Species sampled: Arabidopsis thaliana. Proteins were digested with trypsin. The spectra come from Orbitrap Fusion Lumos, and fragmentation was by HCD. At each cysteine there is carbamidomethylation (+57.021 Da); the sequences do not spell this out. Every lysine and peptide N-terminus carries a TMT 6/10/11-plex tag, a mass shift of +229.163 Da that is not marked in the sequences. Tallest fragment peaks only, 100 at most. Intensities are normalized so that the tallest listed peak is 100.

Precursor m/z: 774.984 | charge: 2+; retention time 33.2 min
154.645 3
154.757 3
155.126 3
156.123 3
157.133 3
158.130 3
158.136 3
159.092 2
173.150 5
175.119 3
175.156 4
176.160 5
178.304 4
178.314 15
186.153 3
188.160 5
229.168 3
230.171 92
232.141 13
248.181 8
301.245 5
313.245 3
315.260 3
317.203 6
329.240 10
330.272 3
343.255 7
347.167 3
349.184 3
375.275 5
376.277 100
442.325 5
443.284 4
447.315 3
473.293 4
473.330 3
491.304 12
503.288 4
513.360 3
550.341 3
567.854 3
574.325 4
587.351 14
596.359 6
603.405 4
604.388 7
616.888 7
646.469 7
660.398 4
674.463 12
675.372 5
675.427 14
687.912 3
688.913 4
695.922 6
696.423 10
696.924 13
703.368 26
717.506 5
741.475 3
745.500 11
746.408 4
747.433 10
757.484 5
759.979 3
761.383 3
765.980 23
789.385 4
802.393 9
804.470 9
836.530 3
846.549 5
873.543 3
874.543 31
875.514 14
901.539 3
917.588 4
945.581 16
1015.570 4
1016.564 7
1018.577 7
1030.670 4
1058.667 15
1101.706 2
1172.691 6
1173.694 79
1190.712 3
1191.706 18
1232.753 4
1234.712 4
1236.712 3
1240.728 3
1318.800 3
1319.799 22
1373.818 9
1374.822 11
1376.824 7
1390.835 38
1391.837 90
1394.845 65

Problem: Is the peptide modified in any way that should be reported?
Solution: Nope.

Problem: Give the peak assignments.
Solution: {"cleaved tag": 230.171, "b1": 317.203, "y1": 376.277, "b5 2+": 473.293, "y2": 491.304, "b7 2+": 587.351, "y3": 604.388, "y7 2+": 616.888, "a2": 646.469, "b2": 674.463, "y4": 675.427, "a3": 717.506, "b3": 745.500, "precursor-H2O 2+": 765.980, "y5": 804.470, "a4": 846.549, "b4": 874.543, "y6": 875.514, "a5": 917.588, "b5": 945.581, "a6": 1030.670, "b6": 1058.667, "b7": 1173.694}

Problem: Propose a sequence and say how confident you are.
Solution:
* SKAEALDK | very high

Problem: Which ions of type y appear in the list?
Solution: y1, y2, y3, y4, y5, y6 and y7.

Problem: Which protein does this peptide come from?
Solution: Heat shock 70 kDa protein 14 (HSP70-14, Q9S7C0), residues 772 to 779; number of other genes with the same peptide: 7.